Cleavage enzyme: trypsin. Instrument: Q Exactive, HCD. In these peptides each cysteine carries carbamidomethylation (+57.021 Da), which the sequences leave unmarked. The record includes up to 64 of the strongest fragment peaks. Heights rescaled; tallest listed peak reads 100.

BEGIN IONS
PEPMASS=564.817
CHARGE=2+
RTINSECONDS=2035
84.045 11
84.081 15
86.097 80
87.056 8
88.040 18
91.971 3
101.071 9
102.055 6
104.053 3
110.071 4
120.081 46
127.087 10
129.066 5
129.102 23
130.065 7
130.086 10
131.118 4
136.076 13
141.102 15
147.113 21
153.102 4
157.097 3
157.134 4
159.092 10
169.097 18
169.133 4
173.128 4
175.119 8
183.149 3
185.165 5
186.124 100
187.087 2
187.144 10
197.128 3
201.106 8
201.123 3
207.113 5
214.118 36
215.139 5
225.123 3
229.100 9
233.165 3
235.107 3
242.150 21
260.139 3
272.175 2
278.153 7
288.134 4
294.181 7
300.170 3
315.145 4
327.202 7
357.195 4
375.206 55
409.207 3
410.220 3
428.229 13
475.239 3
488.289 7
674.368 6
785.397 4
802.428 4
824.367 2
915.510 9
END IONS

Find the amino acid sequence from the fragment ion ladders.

A precursor at m/z 564.817 with charge 2+ means a neutral mass of 1127.619 Da.

From the C-terminus, the y series, with water plus one proton (19.018) as its origin:
y1 147.113: +128.095 = K
y2 278.153: +131.040 = M
y3 375.206: +97.053 = P
y4 488.289: +113.083 = L/I
y5 674.368: +186.079 = W
y6 802.428: +128.060 = Q
y7 915.510: +113.082 = L/I
From the final y ion to the full peptide (MH+): 213.12 = a gap that may be G + R, or N + V (this step gives no order)

b-ion ladder, read starting at the N-terminus, from a single proton (1.007):
b2 214.118: +213.111 = a gap that may be G + R, or N + V (this step gives no order)
b3 327.202: +113.084 = L/I

What the steps support is {213.111}LQWLPMK; they leave the rest open. L is written for L/I.

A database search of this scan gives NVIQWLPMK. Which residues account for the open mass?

NV weighs 213.111, for the gap of 213.111.
The peptide's calculated mass is 1127.616 Da.

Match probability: 0.99
Explained peaks: imm. Q-NH3 84.045, imm. K-NH3 84.081, imm. L/I 86.097, a1 87.056, imm. Q 101.071, imm. M 104.053, y1-H2O 129.102, y1-NH3 130.086, y1 147.113, imm. W 159.092, a2 186.124, PM-CO internal 201.106, b2 214.118, PM internal 229.100, IQ internal 242.150, WL-CO internal 272.175, y2 278.153, WL internal 300.170, QW internal 315.145, b3 327.202, y3-H2O 357.195, y3 375.206, IQW internal 428.229, y4 488.289, y5 674.368, y6-NH3 785.397, y6 802.428, y7 915.510